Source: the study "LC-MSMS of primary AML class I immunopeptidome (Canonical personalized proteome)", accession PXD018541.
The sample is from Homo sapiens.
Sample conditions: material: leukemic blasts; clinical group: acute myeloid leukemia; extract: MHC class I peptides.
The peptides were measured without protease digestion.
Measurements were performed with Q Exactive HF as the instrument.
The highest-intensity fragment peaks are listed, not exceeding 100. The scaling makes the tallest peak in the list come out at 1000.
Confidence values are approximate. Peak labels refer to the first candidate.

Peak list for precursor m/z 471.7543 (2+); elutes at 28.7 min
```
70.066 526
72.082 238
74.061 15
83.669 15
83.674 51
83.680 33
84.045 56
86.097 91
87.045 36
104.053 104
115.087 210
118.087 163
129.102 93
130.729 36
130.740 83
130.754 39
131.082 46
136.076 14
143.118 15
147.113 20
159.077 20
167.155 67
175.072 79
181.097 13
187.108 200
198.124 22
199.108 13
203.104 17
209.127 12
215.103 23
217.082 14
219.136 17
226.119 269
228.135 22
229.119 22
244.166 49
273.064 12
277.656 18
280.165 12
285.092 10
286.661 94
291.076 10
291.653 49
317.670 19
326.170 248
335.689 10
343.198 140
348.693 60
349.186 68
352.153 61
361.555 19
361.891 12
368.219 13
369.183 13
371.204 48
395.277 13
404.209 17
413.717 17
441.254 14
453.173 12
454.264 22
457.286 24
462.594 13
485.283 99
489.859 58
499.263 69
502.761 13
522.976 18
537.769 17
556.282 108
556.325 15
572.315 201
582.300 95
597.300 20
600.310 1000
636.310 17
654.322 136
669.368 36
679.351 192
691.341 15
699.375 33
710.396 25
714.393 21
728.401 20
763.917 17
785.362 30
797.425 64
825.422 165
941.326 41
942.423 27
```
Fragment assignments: 600.310 -> b5; 70.066 -> imm(P); 226.119 -> internal-PQ; 326.170 -> y3-NH3; 72.082 -> imm(V); 572.315 -> a5; 187.108 -> a2; 679.351 -> b6-H2O; 825.422 -> b7; 118.087 -> y1; 343.198 -> y3; 485.283 -> internal-VRQT; 582.300 -> b5-H2O; 499.263 -> b4; 349.186 -> b6 2+; 797.425 -> a7; 84.045 -> imm(Q-NH3); 291.653 -> b5-H2O 2+; 371.204 -> b3; 710.396 -> y6-H2O; 215.103 -> b2; 228.135 -> y2-H2O; 198.124 -> internal-PQ-CO; 229.119 -> y2-NH3; 728.401 -> y6; 404.209 -> b7-H2O 2+; 74.061 -> imm(T); 181.097 -> internal-TP-H2O; 199.108 -> internal-TP
Best match: DVRQTPQV
Confidence in the match: confident, 99%
Modified residues: none
Molecular formula: C39H67N13O14
Theoretical neutral mass: 941.4930 Da
Matched intensity: 64%
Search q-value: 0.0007
Protein: Wee1-like protein kinase (WEE1, P30291)
Position in protein: 226-233